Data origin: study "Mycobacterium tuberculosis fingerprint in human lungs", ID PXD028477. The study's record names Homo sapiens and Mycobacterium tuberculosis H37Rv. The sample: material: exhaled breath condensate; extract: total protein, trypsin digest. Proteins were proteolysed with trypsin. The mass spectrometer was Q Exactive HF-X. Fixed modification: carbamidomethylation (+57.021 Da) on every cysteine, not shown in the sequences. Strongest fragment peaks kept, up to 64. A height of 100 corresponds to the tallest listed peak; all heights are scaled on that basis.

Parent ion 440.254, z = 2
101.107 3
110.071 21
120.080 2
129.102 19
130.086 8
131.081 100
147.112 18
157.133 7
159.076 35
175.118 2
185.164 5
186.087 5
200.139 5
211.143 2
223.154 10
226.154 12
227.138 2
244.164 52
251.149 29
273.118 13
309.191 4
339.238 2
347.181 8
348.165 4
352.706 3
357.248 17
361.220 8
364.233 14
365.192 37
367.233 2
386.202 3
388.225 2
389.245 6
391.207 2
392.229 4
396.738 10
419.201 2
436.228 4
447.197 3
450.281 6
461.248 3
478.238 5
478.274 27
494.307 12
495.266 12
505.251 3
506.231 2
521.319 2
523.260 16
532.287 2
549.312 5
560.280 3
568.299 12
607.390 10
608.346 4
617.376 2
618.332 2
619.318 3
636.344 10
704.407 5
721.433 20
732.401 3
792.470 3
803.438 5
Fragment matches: 147.112: y1, 244.164: y2, 357.248: y3, 494.307: y4, 607.390: y5, 721.433: y6, 361.220: y6^2+, 792.470: y7, 396.738: y7^2+, 159.076: b2, 273.118: b3, 386.202: b4, 523.260: b5, 636.344: b6, 129.102: y1-18, 130.086: y1-17, 226.154: y2-18, 227.138: y2-17, 339.238: y3-18, 704.407: y6-17, 352.706: y6-17^2+, 388.225: y7-17^2+, 505.251: b5-18, 506.231: b5-17, 618.332: b6-18, 619.318: b6-17, 131.081: a2, 495.266: a5, 608.346: a6, 186.087: int AN, 211.143: int LP, 223.154: int LH-28, 251.149: int LH, 364.233: int LHL, 365.192: int NLH, 436.228: int ANLH, 478.274: int NLHL, 101.107: immonium K, 110.071: immonium H
Candidates, best first:
* SANLHLPK (prob. 99%)
Modifications: none
Molecular formula: C39H66N12O11
Theoretical neutral mass: 878.4974 Da
Explained intensity: 85%
Cleavages seen: 7 of 7
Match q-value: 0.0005
Protein match: Alpha-1-antiproteinase (SERPINA1, P34955)
Protein positions: 305-312
Taxon: Bos taurus
Neutral mass: 878.493 Da
Cleavage: one end was not made by the enzyme